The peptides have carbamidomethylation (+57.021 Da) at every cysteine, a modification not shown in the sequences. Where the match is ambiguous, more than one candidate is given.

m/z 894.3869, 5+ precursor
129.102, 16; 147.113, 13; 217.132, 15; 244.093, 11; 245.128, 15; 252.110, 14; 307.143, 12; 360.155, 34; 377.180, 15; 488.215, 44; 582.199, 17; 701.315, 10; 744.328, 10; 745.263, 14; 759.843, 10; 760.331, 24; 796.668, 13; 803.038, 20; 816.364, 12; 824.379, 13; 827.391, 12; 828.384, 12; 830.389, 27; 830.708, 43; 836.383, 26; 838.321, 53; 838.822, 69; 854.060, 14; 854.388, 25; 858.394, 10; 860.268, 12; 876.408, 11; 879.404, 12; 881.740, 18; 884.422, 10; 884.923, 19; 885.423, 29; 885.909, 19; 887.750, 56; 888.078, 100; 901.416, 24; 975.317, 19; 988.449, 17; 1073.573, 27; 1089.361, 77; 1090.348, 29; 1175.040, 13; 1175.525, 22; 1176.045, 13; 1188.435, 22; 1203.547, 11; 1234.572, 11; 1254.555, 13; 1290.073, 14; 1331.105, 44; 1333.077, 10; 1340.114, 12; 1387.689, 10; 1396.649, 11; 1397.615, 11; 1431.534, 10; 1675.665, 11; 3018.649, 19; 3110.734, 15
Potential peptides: {"GVSLSNHHFYEESKPFTCLDGTATIPFDQVNDDYCDCK picked at isotope +1": "50%", "GVSLSN[Deamidated]HHFYEESKPFTCLDGTATIPFDQVNDDYCDCK": "25%"}
Either deamidation, or the instrument picked a heavier isotope.
Measured neutral mass: 4466.898 Da (M+1 peak)
Identified fragments under the best match:
129.102, 16 = a2; 147.113, 13 = y1; 217.132, 15 = ?; 244.093, 11 = ?; 245.128, 15 = ?; 252.110, 14 = ?; 307.143, 12 = y2; 360.155, 34 = int PFD; 377.180, 15 = ?; 488.215, 44 = int PFDQ; 582.199, 17 = y4; 701.315, 10 = ?; 744.328, 10 = b13(2+); 745.263, 14 = y5; 759.843, 10 = ?; 760.331, 24 = ?; 796.668, 13 = ?; 803.038, 20 = ?; 816.364, 12 = ?; 824.379, 13 = ?; 827.391, 12 = ?; 828.384, 12 = ?; 830.389, 27 = ?; 830.708, 43 = ?; 836.383, 26 = b22(3+); 838.321, 53 = y13(2+); 838.822, 69 = y13(2+) 13C; 854.060, 14 = ?; 854.388, 25 = ?; 858.394, 10 = ?; 860.268, 12 = ?; 876.408, 11 = ?; 879.404, 12 = ?; 881.740, 18 = ?; 884.422, 10 = ?; 884.923, 19 = ?; 885.423, 29 = ?; 885.909, 19 = ?; 887.750, 56 = ?; 888.078, 100 = ?; 901.416, 24 = ?; 975.317, 19 = y7; 988.449, 17 = ?; 1073.573, 27 = ?; 1089.361, 77 = y8; 1090.348, 29 = ?; 1175.040, 13 = b20(2+); 1175.525, 22 = ?; 1176.045, 13 = ?; 1188.435, 22 = y9; 1203.547, 11 = b21(2+); 1234.572, 11 = ?; 1254.555, 13 = b11-17; 1290.073, 14 = ?; 1331.105, 44 = b24-18(2+); 1333.077, 10 = ?; 1340.114, 12 = b24(2+); 1387.689, 10 = ?; 1396.649, 11 = b25(2+); 1397.615, 11 = ?; 1431.534, 10 = y11; 1675.665, 11 = y13; 3018.649, 19 = ?; 3110.734, 15 = ?

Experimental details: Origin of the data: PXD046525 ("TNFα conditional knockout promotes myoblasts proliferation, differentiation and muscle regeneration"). The specimen is from Mus musculus. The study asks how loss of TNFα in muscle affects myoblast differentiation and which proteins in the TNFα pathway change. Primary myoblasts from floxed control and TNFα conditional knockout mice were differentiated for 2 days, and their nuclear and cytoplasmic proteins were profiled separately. Conditions of this sample: material: primary myoblasts; genotype: floxed control (Tnf flox); time: 2 days differentiation; extract: cytoplasmic protein fraction. Digestion enzyme: trypsin. MS instrument: Orbitrap Exploris 480 | fragmentation: HCD.